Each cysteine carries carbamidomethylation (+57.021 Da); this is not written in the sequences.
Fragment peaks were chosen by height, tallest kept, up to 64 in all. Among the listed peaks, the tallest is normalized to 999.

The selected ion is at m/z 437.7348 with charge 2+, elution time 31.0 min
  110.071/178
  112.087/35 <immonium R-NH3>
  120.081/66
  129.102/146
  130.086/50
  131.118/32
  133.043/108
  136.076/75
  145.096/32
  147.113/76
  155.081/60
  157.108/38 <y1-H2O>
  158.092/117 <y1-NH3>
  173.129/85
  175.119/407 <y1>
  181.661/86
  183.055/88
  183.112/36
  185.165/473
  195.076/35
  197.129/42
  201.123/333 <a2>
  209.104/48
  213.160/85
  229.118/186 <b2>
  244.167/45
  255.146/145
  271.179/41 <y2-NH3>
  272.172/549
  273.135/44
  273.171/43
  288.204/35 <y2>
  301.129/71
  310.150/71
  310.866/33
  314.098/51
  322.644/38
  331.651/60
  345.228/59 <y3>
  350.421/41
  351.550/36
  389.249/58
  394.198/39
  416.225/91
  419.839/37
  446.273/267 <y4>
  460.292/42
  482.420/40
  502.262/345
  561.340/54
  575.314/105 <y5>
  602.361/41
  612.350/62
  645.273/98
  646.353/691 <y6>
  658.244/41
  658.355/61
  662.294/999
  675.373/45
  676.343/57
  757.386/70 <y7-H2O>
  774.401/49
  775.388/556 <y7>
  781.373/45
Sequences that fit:
1. VEAETGIR (high)
PTMs: none
Chemical formula: C36H63N11O14
Monoisotopic mass: 873.4556 Da
Mass error: -0.6 ppm
Bond coverage: 7 of 7
From protein: Mycocerosic acid synthase-like polyketide synthase (pks5, O53901)
Stretches of unproven order: none

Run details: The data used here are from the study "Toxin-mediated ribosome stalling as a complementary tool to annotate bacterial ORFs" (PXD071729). The sample was prepared from Mycobacterium tuberculosis H37Rv. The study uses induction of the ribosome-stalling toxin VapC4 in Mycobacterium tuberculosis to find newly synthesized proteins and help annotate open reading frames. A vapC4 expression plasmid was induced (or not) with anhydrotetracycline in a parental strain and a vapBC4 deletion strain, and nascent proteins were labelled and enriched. Digestion of the proteins employed trypsin. Recorded on Orbitrap Eclipse.